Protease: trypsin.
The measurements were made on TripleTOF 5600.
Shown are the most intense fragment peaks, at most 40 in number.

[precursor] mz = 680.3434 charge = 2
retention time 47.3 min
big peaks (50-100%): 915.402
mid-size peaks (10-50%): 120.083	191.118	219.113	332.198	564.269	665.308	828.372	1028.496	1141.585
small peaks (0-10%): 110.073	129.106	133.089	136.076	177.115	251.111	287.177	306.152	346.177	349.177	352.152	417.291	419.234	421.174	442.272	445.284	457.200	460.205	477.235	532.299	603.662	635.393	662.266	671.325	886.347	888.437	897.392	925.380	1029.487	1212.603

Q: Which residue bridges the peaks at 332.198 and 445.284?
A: Spacing 113.086 -> leucine or isoleucine (L/I), residue mass 113.084.

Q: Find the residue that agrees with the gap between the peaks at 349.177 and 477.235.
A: Gap of 128.058 observed, consistent with residue mass 128.059 for glutamine (Q).

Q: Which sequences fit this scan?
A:
1. FALISYTSQSDK: very strong, 99%

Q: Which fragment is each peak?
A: 120.083: immonium F, 136.076: immonium Y, 191.118: a2, 219.113: b2, 332.198: b3, 349.177: y3, 352.152: int SYT, 417.291: a4, 445.284: b4, 460.205: y4-NH3, 477.235: y4, 564.269: y5, 665.308: y6, 671.325: prec-H2O^2, 828.372: y7, 897.392: y8-H2O, 915.402: y8, 1028.496: y9, 1141.585: y10, 1212.603: y11

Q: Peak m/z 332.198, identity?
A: Identity of m/z 332.198: b3 - the first 3 residues (FAL), charge 1+.

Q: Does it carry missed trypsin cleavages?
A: None.

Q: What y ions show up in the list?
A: y3, y4, y5, y6, y7, y8, y9, y10 and y11.